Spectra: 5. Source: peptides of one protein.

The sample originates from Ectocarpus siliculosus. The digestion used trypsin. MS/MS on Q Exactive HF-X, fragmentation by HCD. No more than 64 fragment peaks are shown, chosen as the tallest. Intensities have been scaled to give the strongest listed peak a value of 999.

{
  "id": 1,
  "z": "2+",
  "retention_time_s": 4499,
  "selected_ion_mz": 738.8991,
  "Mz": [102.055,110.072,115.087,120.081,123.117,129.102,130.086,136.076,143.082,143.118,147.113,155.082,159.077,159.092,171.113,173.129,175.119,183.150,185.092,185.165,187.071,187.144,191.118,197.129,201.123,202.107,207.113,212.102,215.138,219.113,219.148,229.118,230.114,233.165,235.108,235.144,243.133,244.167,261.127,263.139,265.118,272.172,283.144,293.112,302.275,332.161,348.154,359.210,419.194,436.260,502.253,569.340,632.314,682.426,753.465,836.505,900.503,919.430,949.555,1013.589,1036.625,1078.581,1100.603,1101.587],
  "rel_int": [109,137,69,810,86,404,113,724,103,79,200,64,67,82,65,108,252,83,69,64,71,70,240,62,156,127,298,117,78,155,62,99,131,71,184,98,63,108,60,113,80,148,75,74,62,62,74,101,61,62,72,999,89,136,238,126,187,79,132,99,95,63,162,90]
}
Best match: AASFSLM[+15.9949]AIPLSPR
Confidence: secure, 99%
Could also be: n/a
Peak annotations: [(175.119, "y1"), (272.172, "y2"), (359.210, "y3"), (569.340, "y5"), (682.426, "y6"), (753.465, "y7"), (900.503, "y8"), (1013.589, "y9"), (1100.603, "y10"), (143.082, "b2"), (230.114, "b3"), (836.505, "y8-CH4SO"), (212.102, "b3-H2O"), (115.087, "a2"), (332.161, "int. LM[+15.9949]A"), (419.194, "int. SLM[+15.9949]A"), (120.081, "Imm-F")]

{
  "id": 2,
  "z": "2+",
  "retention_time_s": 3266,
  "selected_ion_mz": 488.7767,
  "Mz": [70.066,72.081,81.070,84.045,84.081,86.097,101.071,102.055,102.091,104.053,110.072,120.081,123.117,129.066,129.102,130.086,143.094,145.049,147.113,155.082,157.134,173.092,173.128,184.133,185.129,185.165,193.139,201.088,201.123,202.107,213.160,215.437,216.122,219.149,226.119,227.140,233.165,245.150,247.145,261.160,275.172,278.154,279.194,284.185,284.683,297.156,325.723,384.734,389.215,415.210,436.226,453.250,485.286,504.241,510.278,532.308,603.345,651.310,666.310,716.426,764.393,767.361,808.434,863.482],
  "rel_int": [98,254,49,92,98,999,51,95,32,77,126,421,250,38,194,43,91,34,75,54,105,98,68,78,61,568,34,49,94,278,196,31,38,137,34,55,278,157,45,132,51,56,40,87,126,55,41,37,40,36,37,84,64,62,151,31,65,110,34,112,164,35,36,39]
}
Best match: LVLFDNAGK
Confidence: secure, 99%
Could also be: n/a
Peak annotations: [(147.113, "y1"), (275.172, "y3"), (389.215, "y4"), (504.241, "y5"), (651.310, "y6"), (764.393, "y7"), (213.160, "b2"), (129.102, "y1-H2O"), (130.086, "y1-NH3"), (185.165, "a2"), (101.071, "int. AG-CO"), (129.066, "int. AG"), (233.165, "int. LF-CO"), (261.160, "int. LF"), (72.081, "Imm-V"), (84.081, "Imm-K-NH3"), (86.097, "Imm-L/I"), (120.081, "Imm-F")]

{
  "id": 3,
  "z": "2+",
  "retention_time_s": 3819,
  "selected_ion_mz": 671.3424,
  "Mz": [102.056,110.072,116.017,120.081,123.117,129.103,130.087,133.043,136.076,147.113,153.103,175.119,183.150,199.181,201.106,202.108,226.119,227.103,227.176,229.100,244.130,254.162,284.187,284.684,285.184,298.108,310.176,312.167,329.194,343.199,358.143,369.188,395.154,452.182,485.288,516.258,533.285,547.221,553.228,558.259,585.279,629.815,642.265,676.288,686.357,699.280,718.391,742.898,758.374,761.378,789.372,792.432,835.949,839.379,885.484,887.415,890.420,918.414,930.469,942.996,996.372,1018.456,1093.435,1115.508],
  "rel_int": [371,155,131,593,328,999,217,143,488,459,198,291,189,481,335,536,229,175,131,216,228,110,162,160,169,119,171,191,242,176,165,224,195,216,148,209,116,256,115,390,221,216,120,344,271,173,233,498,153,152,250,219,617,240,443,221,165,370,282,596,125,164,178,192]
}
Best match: LLPMEYGVEYK
Confidence: secure, 99%
Could also be: n/a
Peak annotations: [(147.113, "y1"), (310.176, "y2"), (758.374, "y6"), (887.415, "y7"), (1018.456, "y8"), (1115.508, "y9"), (558.259, "y9++"), (227.176, "b2"), (129.103, "y1-H2O"), (130.087, "y1-NH3"), (199.181, "a2"), (102.056, "Imm-E"), (136.076, "Imm-Y")]
Likely interfering peptide: KDVSVLLGRDPDEFIPGR, 3+, precursor 671.70. Ions: y1 175.119, b2 244.130, y3 329.194, b3 343.199, y6 718.391, y8 930.469

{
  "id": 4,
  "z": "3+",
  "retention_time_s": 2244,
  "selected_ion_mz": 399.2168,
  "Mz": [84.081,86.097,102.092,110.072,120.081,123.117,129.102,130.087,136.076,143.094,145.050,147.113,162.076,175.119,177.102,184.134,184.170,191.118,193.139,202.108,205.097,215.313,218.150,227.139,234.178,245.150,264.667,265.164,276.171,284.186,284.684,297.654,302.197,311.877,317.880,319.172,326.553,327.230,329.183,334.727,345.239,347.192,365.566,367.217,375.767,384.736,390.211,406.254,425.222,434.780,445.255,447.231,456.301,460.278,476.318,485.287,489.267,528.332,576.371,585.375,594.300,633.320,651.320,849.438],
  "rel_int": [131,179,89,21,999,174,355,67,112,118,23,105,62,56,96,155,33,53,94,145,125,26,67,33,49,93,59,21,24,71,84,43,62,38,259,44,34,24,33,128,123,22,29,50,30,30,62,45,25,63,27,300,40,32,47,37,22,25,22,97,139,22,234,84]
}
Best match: AFKPEYLEAK
Confidence: secure, 99%
Could also be: n/a
Peak annotations: [(147.113, "y1"), (218.150, "y2"), (347.192, "y3"), (460.278, "y4"), (489.267, "y8++"), (849.438, "b7"), (425.222, "b7++"), (129.102, "y1-H2O"), (130.087, "y1-NH3"), (329.183, "y3-H2O"), (191.118, "a2"), (84.081, "Imm-K-NH3"), (86.097, "Imm-L/I"), (120.081, "Imm-F"), (136.076, "Imm-Y")]
Likely interfering peptide: FGFGASGR, 2+, precursor 399.70. Ions: y1 175.119, b2 205.097, y3 319.172, y4 390.211, y5 447.231, y6 594.300, y7 651.320

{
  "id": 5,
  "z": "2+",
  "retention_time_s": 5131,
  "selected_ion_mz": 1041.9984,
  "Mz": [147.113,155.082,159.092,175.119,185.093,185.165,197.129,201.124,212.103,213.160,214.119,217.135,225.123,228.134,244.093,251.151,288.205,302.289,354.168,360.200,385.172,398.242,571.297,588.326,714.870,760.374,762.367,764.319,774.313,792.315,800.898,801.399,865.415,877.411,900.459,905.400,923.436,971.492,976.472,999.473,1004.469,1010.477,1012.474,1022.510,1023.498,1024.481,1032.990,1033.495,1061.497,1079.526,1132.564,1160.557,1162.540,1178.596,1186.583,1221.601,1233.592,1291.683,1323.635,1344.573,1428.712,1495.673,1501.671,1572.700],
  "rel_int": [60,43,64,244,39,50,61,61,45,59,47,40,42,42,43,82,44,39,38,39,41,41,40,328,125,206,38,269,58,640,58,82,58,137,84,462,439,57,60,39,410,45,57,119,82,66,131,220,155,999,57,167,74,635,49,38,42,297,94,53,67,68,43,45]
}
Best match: [-17.0265]-QLEEGDHLVGVYGDNWLR
Confidence: secure, 99%
Could also be: n/a
Peak annotations: [(175.119, "y1"), (288.205, "y2"), (588.326, "y4"), (760.374, "y6"), (923.436, "y7"), (1022.510, "y8"), (1079.526, "y9"), (1178.596, "y10"), (1291.683, "y11"), (714.870, "y12++"), (800.898, "y14++"), (865.415, "y15++"), (225.123, "b2"), (354.168, "b3"), (792.315, "b7"), (905.400, "b8"), (1004.469, "b9"), (1061.497, "b10"), (1160.557, "b11"), (1323.635, "b12"), (1495.673, "b14"), (571.297, "y4-NH3"), (774.313, "b7-H2O"), (197.129, "a2"), (764.319, "a7"), (877.411, "a8"), (976.472, "a9"), (1132.564, "a11"), (1032.990, "parent-H2O++"), (1033.495, "parent-NH3++"), (185.165, "int. LV-CO"), (213.160, "int. LV"), (251.151, "int. HL"), (159.092, "Imm-W"), (801.399, "y14++ 13C")]

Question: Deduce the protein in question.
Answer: Heat shock protein 40 like protein/ DnaJ domain containing protein (Esi_0036_0152, D8LLG4).

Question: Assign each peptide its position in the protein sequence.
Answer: LLPMEYGVEYK (144-154), LVLFDNAGK (192-200), QLEEGDHLVGVYGDNWLR (261-278), AASFSLMAIPLSPR (279-292), AFKPEYLEAK (316-325).

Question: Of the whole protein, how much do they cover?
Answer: They account for 62 of the protein's 424 residues (15%).